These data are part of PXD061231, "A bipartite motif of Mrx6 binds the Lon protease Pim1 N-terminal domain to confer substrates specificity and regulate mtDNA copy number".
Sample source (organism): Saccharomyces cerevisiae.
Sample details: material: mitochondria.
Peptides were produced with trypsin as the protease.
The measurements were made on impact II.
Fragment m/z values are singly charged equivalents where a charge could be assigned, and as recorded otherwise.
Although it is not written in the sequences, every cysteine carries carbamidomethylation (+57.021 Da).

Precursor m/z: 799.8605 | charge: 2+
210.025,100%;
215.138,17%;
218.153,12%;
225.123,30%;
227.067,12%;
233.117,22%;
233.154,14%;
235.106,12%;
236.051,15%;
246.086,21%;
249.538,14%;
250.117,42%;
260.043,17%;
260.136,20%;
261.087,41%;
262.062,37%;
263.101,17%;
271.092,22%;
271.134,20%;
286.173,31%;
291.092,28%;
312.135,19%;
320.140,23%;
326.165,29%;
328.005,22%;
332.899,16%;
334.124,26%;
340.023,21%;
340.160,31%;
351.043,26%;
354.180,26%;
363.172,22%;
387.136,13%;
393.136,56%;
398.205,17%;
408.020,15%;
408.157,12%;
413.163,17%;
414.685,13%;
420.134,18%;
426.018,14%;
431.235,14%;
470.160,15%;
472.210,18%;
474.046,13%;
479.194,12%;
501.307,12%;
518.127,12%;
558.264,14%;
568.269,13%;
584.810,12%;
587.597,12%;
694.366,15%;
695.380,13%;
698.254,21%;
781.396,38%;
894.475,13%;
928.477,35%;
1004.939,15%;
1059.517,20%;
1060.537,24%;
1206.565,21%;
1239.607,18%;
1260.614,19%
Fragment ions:
mz,ion
694.366,y(6)
781.396,y(7) +S
928.477,y(8) +F
1059.517,y(9) +M
1206.565,y(10) +F
393.136,b(3) +NYD
261.087,b(2)-NH3
250.117,a(2)
Proposed peptide: NYDFMFSGFPFAR
Probability: 0.90
Modified residues: none | Calculated monoisotopic mass: 1597.7024 Da | Precursor mass error: +2.5 ppm | Share of listed intensity explained: 19% | Bonds covered: 5 of 12 | Order not fixed by the main ion series: N1-D3, G8-R13